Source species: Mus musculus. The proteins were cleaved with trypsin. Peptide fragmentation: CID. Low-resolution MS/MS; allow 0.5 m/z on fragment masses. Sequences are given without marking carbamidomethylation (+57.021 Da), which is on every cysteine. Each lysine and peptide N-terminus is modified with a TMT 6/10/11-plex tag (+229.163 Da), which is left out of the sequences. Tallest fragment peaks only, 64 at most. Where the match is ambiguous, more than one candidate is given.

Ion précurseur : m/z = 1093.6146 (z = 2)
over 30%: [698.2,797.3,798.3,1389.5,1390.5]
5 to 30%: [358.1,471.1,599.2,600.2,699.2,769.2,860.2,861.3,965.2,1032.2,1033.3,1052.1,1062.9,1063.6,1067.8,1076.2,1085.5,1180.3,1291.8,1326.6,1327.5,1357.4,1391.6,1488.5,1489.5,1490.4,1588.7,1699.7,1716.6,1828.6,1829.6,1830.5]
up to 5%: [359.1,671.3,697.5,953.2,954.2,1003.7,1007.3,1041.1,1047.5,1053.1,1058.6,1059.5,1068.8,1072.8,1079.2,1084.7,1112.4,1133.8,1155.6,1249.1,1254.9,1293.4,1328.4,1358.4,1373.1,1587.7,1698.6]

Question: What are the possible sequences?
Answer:
- QLQVVPLFGDMQIELAR	0.99

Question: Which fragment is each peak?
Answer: b1 (358.1), b2 (471.1), b3 (599.2), b3 isotope (600.2), b4 (698.2), a5 (769.2), b5 (797.3), b5 isotope (798.3), y7 (860.2), b7 (1007.3), y9 (1032.2), p-NH3++ (1085.5), b10 (1326.6), y12 (1389.5), y13 (1488.5), y14 (1587.7)